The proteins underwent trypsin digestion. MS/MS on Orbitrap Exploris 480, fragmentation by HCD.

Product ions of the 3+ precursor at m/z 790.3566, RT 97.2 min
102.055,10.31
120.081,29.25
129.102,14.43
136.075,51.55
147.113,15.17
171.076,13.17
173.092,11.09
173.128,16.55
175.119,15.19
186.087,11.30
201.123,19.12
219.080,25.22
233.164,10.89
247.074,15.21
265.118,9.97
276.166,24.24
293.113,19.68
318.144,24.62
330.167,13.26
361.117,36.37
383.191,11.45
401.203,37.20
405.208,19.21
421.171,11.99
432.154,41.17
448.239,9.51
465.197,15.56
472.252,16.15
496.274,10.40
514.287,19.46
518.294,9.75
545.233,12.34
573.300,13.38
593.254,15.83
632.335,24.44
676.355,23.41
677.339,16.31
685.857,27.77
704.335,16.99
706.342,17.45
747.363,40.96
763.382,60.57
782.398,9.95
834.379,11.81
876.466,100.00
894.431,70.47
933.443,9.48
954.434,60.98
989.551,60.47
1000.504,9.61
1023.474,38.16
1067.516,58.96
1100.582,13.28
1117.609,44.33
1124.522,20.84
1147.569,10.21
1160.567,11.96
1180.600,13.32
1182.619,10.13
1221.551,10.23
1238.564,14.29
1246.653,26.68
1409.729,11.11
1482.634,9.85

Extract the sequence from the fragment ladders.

Precursor neutral mass is 2368.048 Da (m/z 790.3566, charge state 3+).

The y series is read from the C-terminus and starts from water plus a proton (19.018):
y1 175.119: +156.101 = R
y2 276.166: +101.047 = T
y3 405.208: +129.042 = E
y4 518.294: +113.086 = L/I
y5 632.335: +114.041 = N
y6 747.363: +115.028 = D
y7 894.431: +147.068 = F
y8 1023.474: +129.043 = E
y9 1124.522: +101.048 = T
y10 1238.564: +114.042 = N
y12 1482.634: +244.070 = a gap that may be D + E, or M(+15.99) + P (this step gives no order)
What is left from the last y ion to MH+: 886.42 = an open gap

b series (read from the N-terminus; start 1.007, a proton):
b2 247.074: +246.067 = a gap that may be D + M (this step gives no order)
b3 361.117: +114.043 = N
b4 432.154: +71.037 = A
b5 545.233: +113.079 = L/I

b 545.233 plus y 1482.634 differs from the neutral mass plus two protons by 342.20 = a gap that may be R + W (this step gives no order)

These steps get as far as <246.067>NAL<342.20><244.070>NTEFDNLETR, leaving the gaps open. L = Leu or Ile.

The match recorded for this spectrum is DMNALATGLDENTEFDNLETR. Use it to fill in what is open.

DM accounts for the 246.067 gap (calc. 246.067).
ATGL accounts for the 342.20 gap (calc. 342.190).
DE accounts for the 244.070 gap (calc. 244.070).
Its calculated mass is 2368.049 Da, and the precursor gives 2368.048.

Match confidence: very high
Annotated peaks:
y7 894.431
b4 432.154
y6 747.363
y8 1023.474
b3 361.117
F immonium 120.081
a2 219.080
y5 632.335
y2 276.166
y9 1124.522
y3 405.208
b2 247.074
y1 175.119
y10 1238.564
b5 545.233
E immonium 102.055
y12 1482.634
y4 518.294